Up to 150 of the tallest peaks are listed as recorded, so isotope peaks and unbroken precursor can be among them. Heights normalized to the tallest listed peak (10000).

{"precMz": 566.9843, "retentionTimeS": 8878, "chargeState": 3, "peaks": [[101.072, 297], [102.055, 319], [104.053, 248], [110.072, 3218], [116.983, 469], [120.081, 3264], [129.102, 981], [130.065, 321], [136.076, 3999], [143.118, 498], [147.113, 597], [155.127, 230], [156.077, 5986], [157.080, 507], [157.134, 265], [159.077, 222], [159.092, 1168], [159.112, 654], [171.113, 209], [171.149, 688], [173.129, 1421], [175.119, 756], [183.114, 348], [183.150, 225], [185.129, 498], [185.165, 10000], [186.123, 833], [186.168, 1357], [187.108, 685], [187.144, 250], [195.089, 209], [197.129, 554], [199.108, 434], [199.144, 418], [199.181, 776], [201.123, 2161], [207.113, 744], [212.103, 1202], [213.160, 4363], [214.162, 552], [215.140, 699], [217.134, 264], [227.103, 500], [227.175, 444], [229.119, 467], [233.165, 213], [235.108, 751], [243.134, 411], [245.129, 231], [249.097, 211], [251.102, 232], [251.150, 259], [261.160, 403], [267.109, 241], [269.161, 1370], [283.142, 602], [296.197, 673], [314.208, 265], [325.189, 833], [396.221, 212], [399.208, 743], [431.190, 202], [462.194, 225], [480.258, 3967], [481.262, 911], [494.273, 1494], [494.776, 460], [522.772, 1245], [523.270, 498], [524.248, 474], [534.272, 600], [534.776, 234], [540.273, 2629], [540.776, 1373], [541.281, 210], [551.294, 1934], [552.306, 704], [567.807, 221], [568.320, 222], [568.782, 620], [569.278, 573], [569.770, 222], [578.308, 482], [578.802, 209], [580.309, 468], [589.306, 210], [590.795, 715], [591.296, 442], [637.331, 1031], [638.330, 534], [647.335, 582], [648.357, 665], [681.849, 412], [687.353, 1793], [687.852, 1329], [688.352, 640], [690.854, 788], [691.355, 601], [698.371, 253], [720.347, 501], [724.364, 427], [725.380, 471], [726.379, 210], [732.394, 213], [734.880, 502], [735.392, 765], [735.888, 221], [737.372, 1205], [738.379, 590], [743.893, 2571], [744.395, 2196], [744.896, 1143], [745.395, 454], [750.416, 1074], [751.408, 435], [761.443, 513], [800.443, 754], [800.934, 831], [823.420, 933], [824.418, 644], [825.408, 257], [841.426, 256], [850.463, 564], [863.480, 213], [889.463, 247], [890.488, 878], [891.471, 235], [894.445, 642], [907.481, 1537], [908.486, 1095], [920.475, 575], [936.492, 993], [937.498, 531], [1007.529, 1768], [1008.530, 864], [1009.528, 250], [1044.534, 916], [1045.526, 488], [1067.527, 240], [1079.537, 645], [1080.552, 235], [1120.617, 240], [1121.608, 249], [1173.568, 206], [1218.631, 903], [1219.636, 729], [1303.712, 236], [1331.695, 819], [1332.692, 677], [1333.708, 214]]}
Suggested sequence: VLLSLEHGLWAPNLH [almost certain]
Mods: none | Formula: C80H123N21O20 | Calculated monoisotopic mass: 1697.9253 Da | Matched intensity: 53% | Protein: Fatty acid synthase (FASN, P49327) | Organism: Homo sapiens | Neutral mass: 1697.931 Da
Explained peaks:
- E immonium, 102.055
- H immonium, 110.072
- int(GL-CO), 143.118
- y1, 156.077
- y1 13C, 157.080
- W immonium, 159.092
- int(GL), 171.113
- int(LS-CO), 173.129
- int(LS-H2O), 183.114
- a2, 185.165
- a2 13C, 186.168
- int(HG), 195.089
- int(LL-CO), 199.181
- int(LS), 201.123
- int(PN), 212.103
- b2, 213.160
- b2 13C, 214.162
- int(LE-CO), 215.140
- int(LL), 227.175
- int(LE), 243.134
- int(EH-H2O), 249.097
- y2-H2O, 251.150
- int(EH), 267.109
- y2, 269.161
- int(APN), 283.142
- int(LLS-H2O), 296.197
- int(LLS), 314.208
- int(PNL), 325.189
- int(APNL), 396.221
- y4, 480.258
- y4 13C, 481.262
- y9++, 522.772
- y9++ 13C, 523.270
- y5-NH3, 534.272
- y5, 551.294
- y12++, 687.353
- y12++ 13C, 687.852
- y12++ 13C2, 688.352
- y6-NH3, 720.347
- y6, 737.372
- y6 13C, 738.379
- y13++, 743.893
- y13++ 13C, 744.395
- y13++ 13C2, 744.896
- y13++ 13C3, 745.395
- y14++, 800.443
- y7, 850.463
- y8, 907.481
- y8 13C, 908.486
- y9, 1044.534
- y10, 1173.568

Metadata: The sample originates from Homo sapiens. The sample: material: prostate tissue, FFPE radical prostatectomy; extract: whole cell protein extract, FASP digest; method: super-SILAC spike-in, SAX fractionation, Q Exactive. The fragmentation method was HCD.